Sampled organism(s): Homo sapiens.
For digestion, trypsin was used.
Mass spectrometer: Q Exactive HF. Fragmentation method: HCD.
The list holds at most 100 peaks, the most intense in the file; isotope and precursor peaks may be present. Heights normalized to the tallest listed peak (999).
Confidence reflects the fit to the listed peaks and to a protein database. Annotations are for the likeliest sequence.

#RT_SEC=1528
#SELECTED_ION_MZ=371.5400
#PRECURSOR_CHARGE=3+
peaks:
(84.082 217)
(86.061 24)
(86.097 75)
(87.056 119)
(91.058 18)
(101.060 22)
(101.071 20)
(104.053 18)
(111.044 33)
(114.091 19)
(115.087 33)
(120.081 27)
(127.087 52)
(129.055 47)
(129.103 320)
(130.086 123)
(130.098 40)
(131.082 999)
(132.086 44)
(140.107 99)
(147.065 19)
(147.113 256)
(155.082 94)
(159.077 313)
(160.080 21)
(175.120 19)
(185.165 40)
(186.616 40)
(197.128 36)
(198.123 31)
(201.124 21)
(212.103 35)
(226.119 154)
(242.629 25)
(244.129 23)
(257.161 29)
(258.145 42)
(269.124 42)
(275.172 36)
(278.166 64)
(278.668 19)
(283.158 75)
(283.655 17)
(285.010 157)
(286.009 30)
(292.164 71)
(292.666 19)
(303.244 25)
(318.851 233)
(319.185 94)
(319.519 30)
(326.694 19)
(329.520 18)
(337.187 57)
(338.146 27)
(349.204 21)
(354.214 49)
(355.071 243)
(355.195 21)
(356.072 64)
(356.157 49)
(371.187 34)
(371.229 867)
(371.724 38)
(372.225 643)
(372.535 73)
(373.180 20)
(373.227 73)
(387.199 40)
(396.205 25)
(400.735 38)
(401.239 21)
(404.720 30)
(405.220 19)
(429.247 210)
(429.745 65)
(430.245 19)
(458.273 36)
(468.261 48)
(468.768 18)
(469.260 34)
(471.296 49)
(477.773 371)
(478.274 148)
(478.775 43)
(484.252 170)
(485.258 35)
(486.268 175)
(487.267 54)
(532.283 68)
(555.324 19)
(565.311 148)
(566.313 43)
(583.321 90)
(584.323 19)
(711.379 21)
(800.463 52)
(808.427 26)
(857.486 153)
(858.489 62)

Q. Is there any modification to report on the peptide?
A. Negative.

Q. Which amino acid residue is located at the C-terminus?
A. Lysine, written K.

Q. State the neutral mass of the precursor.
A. 1111.598 Da; that is (m/z − 1.00728) times 3.

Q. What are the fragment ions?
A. y1 +K 147.113, y2 +Q 275.172, y3++ +P 186.616, y4 +V 471.296, y8 800.463, y8++ 400.735, y9 +G 857.486, y9++ 429.247, y10++ +P 477.773, y10+++ 318.851, b2 +SA 159.077, y1-H2O 129.103, y1-NH3 130.086, y2-H2O 257.161, y2-NH3 258.145, y3-H2O 354.214, y3-NH3 355.195, a2 131.082, internal PGG 212.103, internal APG 226.119, internal PGGG 269.124, internal PGGGS 356.157, internal GSKV 372.225, internal PGGGSK 484.252, Imm-K-NH3 84.082, Imm-Q 101.071, a2 isotope 132.086, b2 isotope 160.080, y10+++ isotope 319.185, y10+++ 2nd isotope 319.519, internal GSKV isotope 373.227, y8++ isotope 401.239, y9++ isotope 429.745, y9++ 2nd isotope 430.245, y10++ isotope 478.274, y10++ 2nd isotope 478.775, internal PGGGSK isotope 485.258, y9 isotope 858.489

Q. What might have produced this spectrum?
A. SAPGGGSKVPQK
Probability: 99%